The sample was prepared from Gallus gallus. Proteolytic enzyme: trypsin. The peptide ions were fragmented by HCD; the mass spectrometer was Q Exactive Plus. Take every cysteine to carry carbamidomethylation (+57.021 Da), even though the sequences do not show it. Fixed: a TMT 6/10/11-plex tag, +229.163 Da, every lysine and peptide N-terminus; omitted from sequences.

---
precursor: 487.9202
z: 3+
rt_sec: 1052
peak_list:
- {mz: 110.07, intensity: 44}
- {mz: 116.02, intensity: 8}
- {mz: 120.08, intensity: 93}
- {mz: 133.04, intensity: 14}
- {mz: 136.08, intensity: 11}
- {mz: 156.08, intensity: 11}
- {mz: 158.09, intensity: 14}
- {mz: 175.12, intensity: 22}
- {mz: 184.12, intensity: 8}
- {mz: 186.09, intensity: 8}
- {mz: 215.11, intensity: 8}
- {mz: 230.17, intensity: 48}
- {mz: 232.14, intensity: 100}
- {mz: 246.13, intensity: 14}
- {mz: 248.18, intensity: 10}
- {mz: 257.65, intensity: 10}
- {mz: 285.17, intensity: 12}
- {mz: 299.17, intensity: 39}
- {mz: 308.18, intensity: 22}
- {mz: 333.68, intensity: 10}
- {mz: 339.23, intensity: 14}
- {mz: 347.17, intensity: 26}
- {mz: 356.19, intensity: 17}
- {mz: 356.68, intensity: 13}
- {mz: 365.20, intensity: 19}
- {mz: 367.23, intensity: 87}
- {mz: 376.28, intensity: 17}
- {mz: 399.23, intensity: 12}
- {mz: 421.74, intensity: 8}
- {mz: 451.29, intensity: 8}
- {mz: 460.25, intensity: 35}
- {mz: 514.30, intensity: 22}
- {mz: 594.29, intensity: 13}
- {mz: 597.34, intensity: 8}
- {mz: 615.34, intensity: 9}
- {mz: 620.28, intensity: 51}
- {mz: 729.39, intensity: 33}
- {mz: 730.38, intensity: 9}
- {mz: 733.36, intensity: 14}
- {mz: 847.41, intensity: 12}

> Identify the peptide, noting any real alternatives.
- HFTNLCLN[+0.9840]GR (99%)

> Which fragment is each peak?
110.07 is immonium H, 120.08 is immonium F, 133.04 is immonium C(cam), 158.09 is y1-NH3+, 175.12 is y1+, 184.12 is b1++, 215.11 is y2-NH3+, 230.17 is intact tag, 232.14 is y2+, 257.65 is b2++, 299.17 is b3-H2O++, 308.18 is b3++, 339.23 is a1+, 347.17 is y3+, 356.19 is b4-H2O++, 356.68 is b4-NH3++, 365.20 is b4++, 367.23 is b1+, 421.74 is b5++, 460.25 is y4+, 514.30 is b2+, 597.34 is b3-H2O+, 615.34 is b3+, 620.28 is y5+, 729.39 is b4+, 733.36 is y6+, 847.41 is y7+

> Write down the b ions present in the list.
b1, b2, b3, b4 and b5.

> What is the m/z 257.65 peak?
Peak at m/z 257.65, assigned b2++: the first 2 residues (HF), charge 2+.

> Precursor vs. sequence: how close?
The expected m/z is 487.9205, making the error -0.7 ppm.

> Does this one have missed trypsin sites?
No.